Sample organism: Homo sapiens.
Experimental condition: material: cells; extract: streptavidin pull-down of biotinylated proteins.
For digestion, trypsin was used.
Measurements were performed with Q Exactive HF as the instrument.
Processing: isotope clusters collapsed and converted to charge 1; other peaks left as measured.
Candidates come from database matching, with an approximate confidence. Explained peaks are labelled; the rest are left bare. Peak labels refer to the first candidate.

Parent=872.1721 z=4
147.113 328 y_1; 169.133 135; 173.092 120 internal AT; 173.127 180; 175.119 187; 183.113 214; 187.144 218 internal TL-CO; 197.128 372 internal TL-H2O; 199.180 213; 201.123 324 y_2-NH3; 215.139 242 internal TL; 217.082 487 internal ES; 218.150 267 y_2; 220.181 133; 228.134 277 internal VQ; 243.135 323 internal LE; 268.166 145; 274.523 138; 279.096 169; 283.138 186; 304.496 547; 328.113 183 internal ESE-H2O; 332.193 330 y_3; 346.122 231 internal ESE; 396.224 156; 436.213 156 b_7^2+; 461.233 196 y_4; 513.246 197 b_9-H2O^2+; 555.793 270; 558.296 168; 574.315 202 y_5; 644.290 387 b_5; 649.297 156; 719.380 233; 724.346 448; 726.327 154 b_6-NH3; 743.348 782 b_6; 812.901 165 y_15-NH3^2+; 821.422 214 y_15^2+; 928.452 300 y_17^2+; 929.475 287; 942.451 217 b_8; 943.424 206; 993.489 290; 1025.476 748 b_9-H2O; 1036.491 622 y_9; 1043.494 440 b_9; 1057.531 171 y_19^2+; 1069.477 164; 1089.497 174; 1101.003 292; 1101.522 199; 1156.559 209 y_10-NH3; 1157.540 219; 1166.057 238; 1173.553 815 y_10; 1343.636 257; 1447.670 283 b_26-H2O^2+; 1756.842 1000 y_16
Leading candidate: KEEQEVQATLESEEVDLNAGLHGNW[+3.9949]TLENAK (high, 85%)
PTMs: oxidation to kynurenine on W25
Formula: C147H233N41O57
Monoisotopic mass: 3484.6594 Da
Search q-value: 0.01
Protein's organism: Homo sapiens
Precursor neutral mass: 3484.659 Da
Residues the ladder does not order: K1-E5, L10-S12, L17-L21, G23-T26